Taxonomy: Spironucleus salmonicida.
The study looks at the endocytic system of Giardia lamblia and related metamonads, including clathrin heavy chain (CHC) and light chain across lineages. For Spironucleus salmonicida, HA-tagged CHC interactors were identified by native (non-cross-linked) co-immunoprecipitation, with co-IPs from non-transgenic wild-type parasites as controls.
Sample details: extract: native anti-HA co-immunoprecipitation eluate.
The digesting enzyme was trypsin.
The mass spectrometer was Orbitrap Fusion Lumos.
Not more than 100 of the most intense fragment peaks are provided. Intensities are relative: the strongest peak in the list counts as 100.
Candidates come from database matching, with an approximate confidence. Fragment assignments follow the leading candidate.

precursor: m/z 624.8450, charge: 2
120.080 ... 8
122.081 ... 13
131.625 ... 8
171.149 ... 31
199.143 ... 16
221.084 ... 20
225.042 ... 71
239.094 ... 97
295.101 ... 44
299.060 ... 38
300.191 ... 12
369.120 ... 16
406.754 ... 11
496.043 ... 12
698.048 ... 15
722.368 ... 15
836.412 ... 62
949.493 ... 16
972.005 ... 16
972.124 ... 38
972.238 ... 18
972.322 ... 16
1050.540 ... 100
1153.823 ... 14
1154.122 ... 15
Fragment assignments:
ion	m/z
y6+	722.368
y7+ +N	836.412
y8+ +L	949.493
y9+ +T	1050.540
b2+ +VV	199.143
b3+ +T	300.191
a2+	171.149
Imm-F	120.080
Peptide call: VVTLNGELFEK 90%
Intensity explained: 36%; Bonds covered: 4 of 10; Residues the ladder does not order: G6-K11